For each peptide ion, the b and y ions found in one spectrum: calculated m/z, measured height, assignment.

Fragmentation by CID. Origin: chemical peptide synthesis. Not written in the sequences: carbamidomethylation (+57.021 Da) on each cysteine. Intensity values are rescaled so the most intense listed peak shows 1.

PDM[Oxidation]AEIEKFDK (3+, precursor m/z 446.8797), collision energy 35
147.113 / 0.15 [y(1)]
205.108 / 0.01 [y(3)^2]
213.087 / 0.17 [b(2)]
262.140 / 0.09 [y(2)]
269.155 / 0.08 [y(4)^2]
333.676 / 0.09 [y(5)^2]
360.122 / 0.15 [b(3)]
390.219 / 0.73 [y(6)^2]
409.208 / 0.49 [y(3)]
431.159 / 0.31 [b(4)]
454.740 / 0.05 [y(7)^2]
465.715 / 0.03 [b(8)^2]
490.258 / 0.17 [y(8)^2]
537.303 / 0.27 [y(4)]
539.250 / 0.15 [b(9)^2]
560.202 / 0.50 [b(5)]
563.776 / 0.64 [y(9)^2]
596.763 / 1.00 [b(10)^2]
621.290 / 0.66 [y(10)^2]
666.346 / 0.30 [y(5)]
673.286 / 0.12 [b(6)]
779.430 / 0.14 [y(6)]
802.329 / 0.08 [b(7)]
908.472 / 0.03 [y(7)]
930.424 / 0.01 [b(8)]
979.509 / 0.04 [y(8)]

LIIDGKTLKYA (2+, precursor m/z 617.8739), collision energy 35
227.175 / 0.30 [b(2)]
253.118 / 0.28 [y(2)]
298.176 / 0.02 [y(5)^2]
340.259 / 0.04 [b(3)]
371.229 / 0.02 [b(7)^2]
381.213 / 0.13 [y(3)]
390.734 / 0.11 [y(7)^2]
427.771 / 0.02 [b(8)^2]
448.248 / 0.06 [y(8)^2]
455.286 / 0.12 [b(4)]
491.818 / 0.05 [b(9)^2]
494.297 / 0.07 [y(4)]
504.790 / 1.00 [y(9)^2]
512.308 / 0.05 [b(5)]
561.332 / 0.27 [y(10)^2]
573.350 / 0.75 [b(10)^2]
595.345 / 0.36 [y(5)]
640.403 / 0.07 [b(6)]
723.440 / 0.07 [y(6)]
741.451 / 0.10 [b(7)]
780.461 / 0.40 [y(7)]
854.535 / 0.26 [b(8)]
895.488 / 0.47 [y(8)]
982.630 / 0.49 [b(9)]
1008.572 / 0.78 [y(9)]
1121.656 / 0.01 [y(10)]

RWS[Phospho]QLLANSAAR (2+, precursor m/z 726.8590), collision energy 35
246.156 / 0.06 [y(2)]
317.193 / 0.07 [y(3)]
343.188 / 0.57 [b(2)]
351.698 / 0.02 [y(7)^2]
404.225 / 0.16 [y(4)]
408.240 / 0.02 [y(8)^2]
432.710 / 0.03 [b(6)^2]
468.229 / 0.06 [b(7)^2]
472.270 / 0.03 [y(9)^2]
510.186 / 0.04 [b(3)]
518.268 / 0.34 [y(5)]
525.250 / 0.11 [b(8)^2]
555.769 / 0.06 [y(10)^2]
568.766 / 0.07 [b(9)^2]
589.305 / 0.84 [y(6)]
604.285 / 0.15 [b(10)^2]
638.245 / 0.12 [b(4)]
648.808 / 0.10 [y(11)^2]
702.389 / 0.75 [y(7)]
751.329 / 0.31 [b(5)]
815.473 / 0.43 [y(8)]
864.413 / 0.45 [b(6)]
935.450 / 0.25 [b(7)]
943.532 / 1.00 [y(9)]
1049.493 / 0.13 [b(8)]
1110.530 / 0.42 [y(10)]
1136.525 / 0.04 [b(9)]
1207.562 / 0.03 [b(10)]
1278.599 / 0.10 [b(11)]
1296.610 / 0.04 [y(11)]

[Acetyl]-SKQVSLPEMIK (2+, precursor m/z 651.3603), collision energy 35
258.145 / 0.09 [b(2)]
260.197 / 0.21 [y(2)]
456.245 / 0.08 [b(8)^2]
458.762 / 0.04 [y(8)^2]
521.766 / 0.02 [b(9)^2]
522.792 / 0.09 [y(9)^2]
572.304 / 0.09 [b(5)]
578.308 / 0.09 [b(10)^2]
586.839 / 0.10 [y(10)^2]
782.441 / 0.01 [b(7)]
916.517 / 0.07 [y(8)]
1042.524 / 1.00 [b(9)]
1044.576 / 0.03 [y(9)]
1155.608 / 0.46 [b(10)]
1172.671 / 0.01 [y(10)]

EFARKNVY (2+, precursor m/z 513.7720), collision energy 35
182.081 / 0.26 [y(1)]
277.118 / 0.09 [b(2)]
281.150 / 0.23 [y(2)]
340.198 / 0.03 [y(5)^2]
348.155 / 0.03 [b(3)]
373.701 / 0.14 [b(6)^2]
375.716 / 0.14 [y(6)^2]
395.193 / 0.03 [y(3)]
423.235 / 0.86 [b(7)^2]
449.251 / 1.00 [y(7)^2]
523.287 / 0.06 [y(4)]
632.352 / 0.31 [b(5)]
679.389 / 0.11 [y(5)]
746.394 / 0.23 [b(6)]
750.426 / 0.34 [y(6)]
845.463 / 0.23 [b(7)]

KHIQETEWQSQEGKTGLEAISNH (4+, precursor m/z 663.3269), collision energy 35
235.622 / 0.02 [y(4)^2]
266.161 / 0.01 [b(2)]
270.120 / 0.04 [y(2)]
271.140 / 0.02 [y(5)^2]
335.661 / 0.01 [y(6)^2]
357.152 / 0.19 [y(3)]
369.201 / 0.01 [b(6)^2]
379.245 / 0.04 [b(3)]
392.203 / 0.02 [y(7)^2]
433.722 / 0.05 [b(7)^2]
461.900 / 0.03 [y(13)^3]
470.236 / 0.26 [y(4)]
471.238 / 0.09 [y(9)^2]
490.911 / 0.05 [y(14)^3]
507.304 / 0.03 [b(4)]
526.762 / 0.21 [b(8)^2]
527.915 / 0.17 [b(13)^3]
533.597 / 0.03 [y(15)^3]
535.285 / 0.07 [y(10)^2]
541.273 / 0.35 [y(5)]
563.796 / 0.26 [y(11)^2]
570.613 / 0.02 [b(14)^3]
590.791 / 0.70 [b(9)^2]
595.624 / 0.19 [y(16)^3]
604.295 / 0.02 [b(15)^3]
623.303 / 0.06 [b(16)^3]
628.318 / 0.32 [y(12)^2]
634.307 / 0.26 [b(10)^2]
636.346 / 0.06 [b(5)]
638.638 / 0.01 [y(17)^3]
670.315 / 0.09 [y(6)]
672.320 / 0.02 [y(18)^3]
692.347 / 0.14 [y(13)^2]
698.336 / 0.21 [b(11)^2]
704.012 / 0.47 [b(18)^3]
715.335 / 0.04 [y(19)^3]
727.691 / 0.27 [b(19)^3]
735.863 / 1.00 [y(14)^2]
737.394 / 0.27 [b(6)]
758.021 / 0.04 [y(20)^3]
762.857 / 0.44 [b(12)^2]
765.385 / 0.28 [b(20)^3]
783.400 / 0.06 [y(7)]
791.368 / 0.17 [b(13)^2]
794.396 / 0.18 [b(21)^3]
795.715 / 0.07 [y(21)^3]
799.892 / 0.16 [y(15)^2]
832.410 / 0.02 [b(22)^3]
840.421 / 0.03 [y(8)]
841.402 / 0.05 [y(22)^3]
855.416 / 0.05 [b(14)^2]
866.437 / 0.17 [b(7)]
892.932 / 0.11 [y(16)^2]
905.940 / 0.03 [b(15)^2]
934.450 / 0.24 [b(16)^2]
941.469 / 0.03 [y(9)]
957.453 / 0.02 [y(17)^2]
990.992 / 0.21 [b(17)^2]
1007.977 / 0.02 [y(18)^2]
1052.516 / 0.09 [b(8)]
1055.514 / 0.15 [b(18)^2]
1091.032 / 0.15 [b(19)^2]
1180.575 / 0.05 [b(9)]

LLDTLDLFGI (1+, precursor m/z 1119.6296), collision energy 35
443.250 / 0.05 [b(4)]
556.334 / 0.06 [b(5)]
564.303 / 0.02 [y(5)]
671.361 / 0.17 [b(6)]
677.387 / 0.02 [y(6)]
778.435 / 0.03 [y(7)]
784.445 / 0.33 [b(7)]
893.461 / 0.05 [y(8)]
931.513 / 1.00 [b(8)]
988.535 / 0.40 [b(9)]
1006.546 / 0.09 [y(9)]

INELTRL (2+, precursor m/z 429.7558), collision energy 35
132.102 / 0.26 [y(1)]
228.134 / 0.34 [b(2)]
288.203 / 0.09 [y(2)]
316.192 / 0.03 [y(5)^2]
357.177 / 0.10 [b(3)]
364.208 / 0.49 [b(6)^2]
373.214 / 0.10 [y(6)^2]
389.251 / 0.03 [y(3)]
502.335 / 0.20 [y(4)]
631.377 / 0.70 [y(5)]
727.410 / 1.00 [b(6)]
745.420 / 0.25 [y(6)]